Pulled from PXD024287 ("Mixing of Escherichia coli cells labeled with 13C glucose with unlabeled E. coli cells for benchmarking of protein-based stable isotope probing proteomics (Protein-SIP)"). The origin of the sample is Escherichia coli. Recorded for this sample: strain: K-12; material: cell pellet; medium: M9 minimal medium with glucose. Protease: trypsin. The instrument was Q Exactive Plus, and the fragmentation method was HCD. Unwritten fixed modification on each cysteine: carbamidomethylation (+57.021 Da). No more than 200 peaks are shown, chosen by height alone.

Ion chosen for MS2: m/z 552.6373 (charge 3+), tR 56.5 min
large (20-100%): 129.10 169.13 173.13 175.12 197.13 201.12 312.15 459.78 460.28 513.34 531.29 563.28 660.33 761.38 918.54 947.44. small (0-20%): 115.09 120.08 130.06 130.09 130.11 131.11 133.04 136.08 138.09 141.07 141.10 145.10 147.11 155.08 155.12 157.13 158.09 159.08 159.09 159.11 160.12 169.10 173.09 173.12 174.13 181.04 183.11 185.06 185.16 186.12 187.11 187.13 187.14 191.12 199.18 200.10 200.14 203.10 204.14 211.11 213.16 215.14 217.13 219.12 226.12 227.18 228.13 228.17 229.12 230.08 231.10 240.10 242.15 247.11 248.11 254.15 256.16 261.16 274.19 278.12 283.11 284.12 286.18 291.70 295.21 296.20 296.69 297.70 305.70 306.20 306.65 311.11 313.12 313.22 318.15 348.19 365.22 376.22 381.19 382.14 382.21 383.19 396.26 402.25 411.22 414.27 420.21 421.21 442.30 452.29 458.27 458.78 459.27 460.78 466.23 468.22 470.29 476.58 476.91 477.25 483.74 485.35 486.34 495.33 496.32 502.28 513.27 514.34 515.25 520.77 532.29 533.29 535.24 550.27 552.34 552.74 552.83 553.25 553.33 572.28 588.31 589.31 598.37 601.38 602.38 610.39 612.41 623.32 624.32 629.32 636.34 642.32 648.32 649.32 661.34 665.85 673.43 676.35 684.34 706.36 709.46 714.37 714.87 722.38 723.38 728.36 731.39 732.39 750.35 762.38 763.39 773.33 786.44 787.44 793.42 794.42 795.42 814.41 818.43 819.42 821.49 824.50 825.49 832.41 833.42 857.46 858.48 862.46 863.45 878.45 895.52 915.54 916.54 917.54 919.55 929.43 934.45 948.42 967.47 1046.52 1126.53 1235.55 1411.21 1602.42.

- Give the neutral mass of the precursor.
  Result 1654.890 Da; calc: (m/z − 1.00728) × 3.

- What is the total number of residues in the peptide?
  Peptide length = 15 residues.

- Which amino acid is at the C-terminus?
  Arginine [R].

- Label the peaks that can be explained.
  - y1 +R, 175.12
- y2 +V, 274.19
- y3 +Q, 402.25
- y4 +E, 531.29
- y5 +E, 660.33
- y6 +T, 761.38
- y6++, 381.19
- y7 +A, 832.41
- y8 +D, 947.44
- y9 +V, 1046.52
- b2 +AK, 200.14
- b3 +I, 313.22
- b4 +T, 414.27
- b5 +V, 513.34
- b6 +P, 610.39
- b6++, 305.70
- b7 +V, 709.46
- b8 +D, 824.50
- b9 +A, 895.52
- y1-NH3, 158.09
- y4-H2O, 513.27
- y5-H2O, 642.32
- y7-H2O, 814.41
- y8-H2O, 929.43
- y9-NH3++, 515.25
- y10-NH3, 1126.53
- y10-H2O++, 563.28
- b2-NH3, 183.11
- b3-H2O, 295.21
- b3-NH3, 296.20
- b4-H2O, 396.26
- b5-H2O, 495.33
- b5-NH3, 496.32
- b6-H2O++, 296.69
- b14-H2O++, 732.39
- a5, 485.35
- internal PVD, 312.15
- internal PVDA, 383.19
- internal VPVD, 411.22
- internal KITV, 442.30
- b6++ M+1, 306.20
- b5 M+1, 514.34
- y4 M+1, 532.29
- y5 M+1, 661.34
- y6 M+1, 762.38
- y6 M+2, 763.39
- y7 M+1, 833.42

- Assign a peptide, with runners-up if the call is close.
  AKITVPVDATEEQVR - firm, 99%

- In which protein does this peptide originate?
  Leucine--tRNA ligase (leuS, Q8XBN8), residues 812 to 826.

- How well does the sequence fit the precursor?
  The deviation from the calculated m/z of 552.6369 is +0.6 ppm.

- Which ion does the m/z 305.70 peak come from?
  The ion b6++ gives the peak at m/z 305.70; it corresponds to the first 6 residues (AKITVP), charge 2+.